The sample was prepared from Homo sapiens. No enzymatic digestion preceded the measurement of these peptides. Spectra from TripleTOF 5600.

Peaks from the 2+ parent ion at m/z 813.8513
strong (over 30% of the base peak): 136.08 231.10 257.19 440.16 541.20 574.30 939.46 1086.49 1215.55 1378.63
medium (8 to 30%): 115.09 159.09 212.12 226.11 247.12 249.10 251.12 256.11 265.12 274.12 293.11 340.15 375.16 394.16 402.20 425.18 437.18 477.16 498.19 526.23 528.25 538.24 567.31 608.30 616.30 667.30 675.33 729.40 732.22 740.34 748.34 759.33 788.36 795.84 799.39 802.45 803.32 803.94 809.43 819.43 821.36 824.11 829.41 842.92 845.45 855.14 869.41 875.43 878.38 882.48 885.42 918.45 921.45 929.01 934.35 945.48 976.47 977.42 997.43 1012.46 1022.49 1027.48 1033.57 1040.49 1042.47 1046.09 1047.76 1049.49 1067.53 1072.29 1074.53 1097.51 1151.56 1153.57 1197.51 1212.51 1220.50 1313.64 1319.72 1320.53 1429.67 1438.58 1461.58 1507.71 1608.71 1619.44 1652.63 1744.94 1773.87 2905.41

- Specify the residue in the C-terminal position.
  T, threonine.

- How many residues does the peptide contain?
  The peptide has 13 residues.

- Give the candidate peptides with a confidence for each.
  {"KSWTATTYM(+15.99)EYET": "confident"}

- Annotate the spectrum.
  b10 at 1215.55, b8 at 939.46, b11 at 1378.63, y2-H2O at 231.10, b9 at 1086.49, b5 at 574.30, y4 at 541.20, y3-H2O at 394.16, b3 at 402.20, b8-H2O at 921.45, b6 at 675.33, y2 at 249.10, immonium W at 159.09, b10-H2O at 1197.51, internal SWT at 375.16, b9-CH4SO at 1022.49, y7-H2O at 934.35